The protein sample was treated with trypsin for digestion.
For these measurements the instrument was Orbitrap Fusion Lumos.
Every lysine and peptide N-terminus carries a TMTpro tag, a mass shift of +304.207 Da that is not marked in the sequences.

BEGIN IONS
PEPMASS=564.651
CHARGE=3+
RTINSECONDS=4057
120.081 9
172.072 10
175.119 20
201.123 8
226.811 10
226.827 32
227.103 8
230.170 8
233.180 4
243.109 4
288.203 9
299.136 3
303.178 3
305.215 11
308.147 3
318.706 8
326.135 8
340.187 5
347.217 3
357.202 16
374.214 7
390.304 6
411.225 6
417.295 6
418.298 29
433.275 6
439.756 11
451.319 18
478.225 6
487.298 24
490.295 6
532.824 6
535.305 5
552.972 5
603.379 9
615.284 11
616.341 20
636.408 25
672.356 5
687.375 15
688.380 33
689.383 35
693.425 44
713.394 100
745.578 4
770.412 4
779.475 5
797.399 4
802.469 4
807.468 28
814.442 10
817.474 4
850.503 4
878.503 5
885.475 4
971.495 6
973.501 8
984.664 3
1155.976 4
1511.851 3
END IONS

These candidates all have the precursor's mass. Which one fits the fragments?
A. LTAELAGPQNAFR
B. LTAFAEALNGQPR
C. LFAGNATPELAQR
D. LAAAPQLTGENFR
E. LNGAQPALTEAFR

Chosen: C (LFAGNATPELAQR). Number of matched b and y ions: 2 for A, 2 for B, 14 for C, 2 for D and 2 for E.

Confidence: 99%
Fragment annotation: 175.119 -> y1, 303.178 -> y2, 374.214 -> y3, 487.298 -> y4, 616.341 -> y5, 713.394 -> y6, 357.202 -> y6(2+), 814.442 -> y7, 885.475 -> y8, 418.298 -> b1, 636.408 -> b3, 693.425 -> b4, 807.468 -> b5, 878.503 -> b6, 390.304 -> a1, 779.475 -> a5, 172.072 -> int GN, 227.103 -> int PE, 243.109 -> int AGN, 340.187 -> int PEL, 411.225 -> int PELA, 120.081 -> imm F, 305.215 -> intact tag